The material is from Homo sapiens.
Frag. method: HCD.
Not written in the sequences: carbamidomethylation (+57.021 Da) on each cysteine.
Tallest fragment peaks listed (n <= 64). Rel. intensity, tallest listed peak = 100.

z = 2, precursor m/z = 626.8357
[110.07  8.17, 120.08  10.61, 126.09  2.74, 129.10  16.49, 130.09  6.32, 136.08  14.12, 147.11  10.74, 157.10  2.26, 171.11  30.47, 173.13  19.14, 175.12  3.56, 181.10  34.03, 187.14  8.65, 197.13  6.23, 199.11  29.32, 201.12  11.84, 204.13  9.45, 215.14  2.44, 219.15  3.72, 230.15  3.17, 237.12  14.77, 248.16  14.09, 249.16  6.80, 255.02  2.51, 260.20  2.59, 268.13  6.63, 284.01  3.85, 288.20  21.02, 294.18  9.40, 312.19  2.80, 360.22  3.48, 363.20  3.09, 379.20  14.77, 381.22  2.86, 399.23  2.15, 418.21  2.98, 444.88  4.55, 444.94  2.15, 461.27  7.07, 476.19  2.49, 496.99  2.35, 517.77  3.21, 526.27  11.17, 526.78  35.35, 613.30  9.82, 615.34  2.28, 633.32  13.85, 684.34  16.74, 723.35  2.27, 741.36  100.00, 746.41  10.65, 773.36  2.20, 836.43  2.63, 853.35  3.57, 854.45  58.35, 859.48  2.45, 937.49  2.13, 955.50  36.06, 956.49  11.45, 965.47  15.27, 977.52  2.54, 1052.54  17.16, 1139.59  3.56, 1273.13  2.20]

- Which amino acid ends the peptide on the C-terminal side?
  It is lysine (K).

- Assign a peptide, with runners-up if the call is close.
  ISPTIGASFMTK [99%]

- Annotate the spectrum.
  120.08: imm. F, 129.10: y1-H2O, 130.09: y1-NH3, 147.11: y1, 171.11: internal IG, 173.13: a2, 181.10: internal PT-H2O, 187.14: internal TI-CO, 197.13: internal TI-H2O, 199.11: internal PT, 201.12: b2, 215.14: internal TI, 230.15: y2-H2O, 248.16: y2, 294.18: internal PTI-H2O, 312.19: internal PTI, 379.20: y3, 381.22: b4-H2O, 399.23: b4, 517.77: y10-H2O^2, 526.27: y4, 526.78: y10^2, 613.30: y5, 684.34: y6, 723.35: y7-H2O, 741.36: y7, 836.43: y8-H2O, 854.45: y8, 937.49: y9-H2O, 955.50: y9, 1052.54: y10, 1139.59: y11